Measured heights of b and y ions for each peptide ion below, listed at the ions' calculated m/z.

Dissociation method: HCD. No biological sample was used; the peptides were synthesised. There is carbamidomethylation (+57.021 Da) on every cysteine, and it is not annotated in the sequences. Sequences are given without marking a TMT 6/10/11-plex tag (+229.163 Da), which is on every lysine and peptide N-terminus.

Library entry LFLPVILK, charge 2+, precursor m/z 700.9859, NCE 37
343.254 [73.0] b1+
376.276 [25.0] y1+
399.786 [2.0] y5++
456.328 [50.0] y6++
489.360 [18.0] y2+
490.323 [53.0] b2+
602.444 [13.0] y3+
603.407 [47.0] b3+
701.512 [100.0] y4+
798.565 [64.0] y5+
911.649 [12.0] y6+
912.612 [9.0] b6+
1025.696 [4.0] b7+
1058.718 [13.0] y7+

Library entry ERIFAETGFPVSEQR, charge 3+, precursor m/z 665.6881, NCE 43
175.119 [82.0] y1+
258.161 [44.0] b2++
303.178 [100.0] y2+
314.703 [6.0] b3++
358.190 [13.0] y6++
359.213 [16.0] b1+
388.237 [12.0] b4++
423.755 [9.0] b5++
432.220 [7.0] y3+
488.277 [30.0] b6++
515.314 [9.0] b2+
519.252 [55.0] y4+
538.801 [13.0] b7++
567.311 [56.0] b8++
618.321 [35.0] y5+
628.398 [1.0] b3+
640.845 [27.0] b9++
689.372 [4.0] b10++
715.373 [71.0] y6+
738.906 [2.0] b11++
775.466 [4.0] b4+
846.503 [4.0] b5+
862.442 [5.0] y7+
910.973 [1.0] b14++
919.463 [13.0] y8+
975.546 [6.0] b6+
1020.511 [7.0] y9+
1076.594 [2.0] b7+
1133.615 [13.0] b8+
1149.553 [3.0] y10+
1220.591 [3.0] y11+
1280.684 [5.0] b9+
1367.659 [2.0] y12+

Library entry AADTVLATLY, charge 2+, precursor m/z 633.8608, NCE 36
182.081 [6.0] y1+
295.165 [5.0] y2+
301.207 [2.0] b1+
372.244 [2.0] b2+
487.271 [10.0] b3+
588.319 [34.0] b4+
687.387 [100.0] b5+
800.472 [32.0] b6+
871.509 [17.0] b7+
972.556 [5.0] b8+

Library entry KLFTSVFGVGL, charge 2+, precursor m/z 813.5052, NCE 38
132.102 [4.0] y1+
189.123 [17.0] y2+
288.192 [3.0] y3+
345.213 [1.0] y4+
492.282 [2.0] y5+
518.334 [95.0] b5++
567.868 [78.0] b6++
587.428 [11.0] b1+
641.402 [48.0] b7++
669.913 [100.0] b8++
700.512 [6.0] b2+
719.447 [9.0] b9++
747.958 [5.0] b10++
847.581 [6.0] b3+
948.628 [6.0] b4+
1035.660 [14.0] b5+
1134.729 [7.0] b6+
1281.797 [4.0] b7+
1338.819 [7.0] b8+

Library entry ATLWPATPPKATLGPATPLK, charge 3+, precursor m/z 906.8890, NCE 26
301.207 [15.0] b1+
376.276 [10.0] y1+
402.255 [13.0] b2+
515.339 [41.0] b3+
586.413 [23.0] y3+
687.460 [4.0] y4+
701.418 [81.0] b4+
761.463 [8.0] b10++
796.982 [13.0] b11++
826.529 [3.0] y12++
847.506 [14.0] b12++
855.550 [20.0] y6+
869.508 [6.0] b6+
875.056 [87.0] y13++
904.048 [42.0] b13++
912.572 [25.0] y7+
925.579 [13.0] y14++
932.558 [29.0] b14++
961.098 [5.0] y15++
970.556 [23.0] b7+
1009.624 [100.0] y16++
1016.603 [4.0] b16++
1025.656 [4.0] y8+
1067.127 [10.0] b17++
1067.609 [10.0] b8+
1102.664 [19.0] y17++
1126.703 [4.0] y9+
1159.206 [3.0] y18++
1209.730 [6.0] y19++